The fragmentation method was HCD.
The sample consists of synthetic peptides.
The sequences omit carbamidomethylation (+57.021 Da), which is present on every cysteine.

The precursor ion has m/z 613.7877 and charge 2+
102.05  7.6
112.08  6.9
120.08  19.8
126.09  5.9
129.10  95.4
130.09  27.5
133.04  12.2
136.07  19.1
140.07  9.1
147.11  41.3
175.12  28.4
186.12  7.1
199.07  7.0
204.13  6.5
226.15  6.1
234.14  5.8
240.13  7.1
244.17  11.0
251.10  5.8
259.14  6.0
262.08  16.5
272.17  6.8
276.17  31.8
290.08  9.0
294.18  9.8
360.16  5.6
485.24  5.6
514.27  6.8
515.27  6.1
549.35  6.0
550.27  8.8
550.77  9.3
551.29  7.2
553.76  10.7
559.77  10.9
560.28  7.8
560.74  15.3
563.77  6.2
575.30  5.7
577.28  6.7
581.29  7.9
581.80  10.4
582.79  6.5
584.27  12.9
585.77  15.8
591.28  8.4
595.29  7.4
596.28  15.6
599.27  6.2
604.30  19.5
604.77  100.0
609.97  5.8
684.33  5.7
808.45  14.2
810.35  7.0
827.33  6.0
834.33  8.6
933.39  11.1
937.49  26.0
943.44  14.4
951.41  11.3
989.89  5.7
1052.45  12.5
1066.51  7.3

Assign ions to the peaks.
147.11 → y1
294.18 → y2
549.35 → y4
808.45 → y6
937.49 → y7
290.08 → b2
834.33 → b6
933.39 → b7
129.10 → y1-H2O
130.09 → y1-NH3
133.04 → a1
262.08 → a2
604.77 → parent-H2O^2
102.05 → imm(E)
120.08 → imm(F)

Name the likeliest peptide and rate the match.
CEECVRVFK, 99%

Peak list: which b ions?
b2, b6 and b7.